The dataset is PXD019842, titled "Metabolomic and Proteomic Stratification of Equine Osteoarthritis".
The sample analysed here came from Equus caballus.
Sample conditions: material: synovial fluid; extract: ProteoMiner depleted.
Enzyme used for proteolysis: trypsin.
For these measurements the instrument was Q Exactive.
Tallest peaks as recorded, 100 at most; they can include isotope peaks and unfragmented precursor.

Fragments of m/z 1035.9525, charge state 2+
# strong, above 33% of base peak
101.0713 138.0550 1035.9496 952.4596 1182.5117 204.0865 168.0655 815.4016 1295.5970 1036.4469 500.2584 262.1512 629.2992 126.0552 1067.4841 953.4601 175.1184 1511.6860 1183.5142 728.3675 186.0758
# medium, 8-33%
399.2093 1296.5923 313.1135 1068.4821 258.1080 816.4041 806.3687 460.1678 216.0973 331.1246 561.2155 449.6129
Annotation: 175.12 is y_1; 262.15 is y_2; 399.21 is y_3; 500.26 is y_4; 629.30 is y_5; 728.37 is y_6; 815.40 is y_7; 952.46 is y_8; 1067.48 is y_9; 1182.51 is y_10; 1295.60 is y_11; 806.37 is y_14^2; 331.12 is b_3; 460.17 is b_4; 561.22 is b_5; 313.11 is b_3-H2O; 1035.95 is p^2; 216.10 is int SQ; 258.11 is int QE; 101.07 is immonium Q; 816.40 is y_7 iso1; 953.46 is y_8 iso1; 1036.45 is p^2 iso1; 1068.48 is y_9 iso1; 1183.51 is y_10 iso1; 1296.59 is y_11 iso1
Peptide: DSQETSQLDDHSVETHSR - 99%
Molecular formula: C81H127N27O37; Matched intensity: 76%; Cleavages seen: 14 of 17; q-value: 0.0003; Protein match: Secreted phosphoprotein 1 (SPP1, F7AYC1); Organism: Equus caballus; Neutral mass: 2069.890 Da; Stretches of unproven order: D1-Q3, S6-Q7